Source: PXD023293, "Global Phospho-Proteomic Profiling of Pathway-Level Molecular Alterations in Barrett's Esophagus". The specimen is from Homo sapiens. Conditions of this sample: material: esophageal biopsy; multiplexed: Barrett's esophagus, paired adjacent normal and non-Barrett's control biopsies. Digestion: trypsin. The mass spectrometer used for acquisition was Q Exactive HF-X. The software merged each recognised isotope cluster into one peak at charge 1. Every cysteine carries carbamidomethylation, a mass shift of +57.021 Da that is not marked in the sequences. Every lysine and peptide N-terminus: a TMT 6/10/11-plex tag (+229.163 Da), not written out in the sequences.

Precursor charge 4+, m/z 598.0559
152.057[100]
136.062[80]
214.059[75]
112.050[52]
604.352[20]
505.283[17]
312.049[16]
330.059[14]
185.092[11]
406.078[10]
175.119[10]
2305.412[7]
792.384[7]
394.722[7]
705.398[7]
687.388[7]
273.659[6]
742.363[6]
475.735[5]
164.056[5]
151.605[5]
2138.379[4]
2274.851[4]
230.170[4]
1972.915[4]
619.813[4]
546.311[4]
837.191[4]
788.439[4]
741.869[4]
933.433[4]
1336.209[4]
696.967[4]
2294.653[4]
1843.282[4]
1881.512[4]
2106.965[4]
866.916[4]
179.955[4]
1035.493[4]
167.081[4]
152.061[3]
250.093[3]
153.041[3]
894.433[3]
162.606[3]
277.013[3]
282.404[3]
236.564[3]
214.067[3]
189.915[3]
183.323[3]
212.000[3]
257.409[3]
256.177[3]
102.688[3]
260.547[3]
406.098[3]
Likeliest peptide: STSVTTTSSASVTTTSN(deam)ASGRR
How sure: 85%
Alternative assignments: none of these (15%)
Modifications: deamidation on N17
Matched intensity: 16%
Bond coverage: 7 of 21
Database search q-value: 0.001
Source protein: Keratin, type I cytoskeletal 13 (KRT13, P13646)
Location: 430-451
Taxon: Homo sapiens
Residues whose order the peaks leave open: S1-S3, T7-T13, T14-N17, A18-R21
Fragment ions: y1 (175.119) | cleaved tag (230.170) | y5 2+ (273.659) | y9 2+ (475.735) | b3 (505.283) | y5 (546.311) | b4 (604.352) | b5-H2O (687.388) | b5 (705.398) | b6-H2O (788.439) | y16 2+ (792.384) | y9-NH3 (933.433)